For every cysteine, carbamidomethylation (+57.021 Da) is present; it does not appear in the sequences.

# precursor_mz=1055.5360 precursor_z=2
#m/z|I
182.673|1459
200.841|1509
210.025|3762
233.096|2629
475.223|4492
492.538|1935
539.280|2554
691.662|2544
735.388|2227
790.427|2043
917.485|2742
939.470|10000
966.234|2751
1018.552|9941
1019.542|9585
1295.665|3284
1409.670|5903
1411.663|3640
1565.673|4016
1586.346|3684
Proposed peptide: TMLELLNQLDGFSSDLSVK (probable, 90%)
Modified residues: none
Elemental formula: C92H152N22O32S
Backbone bonds with an ion: 6 of 18
From protein: 26S protease regulatory subunit 6a, putative (ACA1_341090, L8GQP5)
Location: 306-324
Taxon: Acanthamoeba castellanii
Stretches of unproven order: T1-M2, L3-E4, Q8-D10, G11-F12, S13-K19
Peaks accounted for: b2 at 233.10, b4 at 475.22, y7 at 735.39, y9 at 939.47, y12 at 1295.67, y13 at 1409.67

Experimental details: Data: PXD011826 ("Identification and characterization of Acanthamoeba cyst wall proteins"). The sample was taken from Acanthamoeba castellanii str. Neff. Conditions of this sample: strain: Neff; material: purified mature cyst walls. Proteins were digested with trypsin.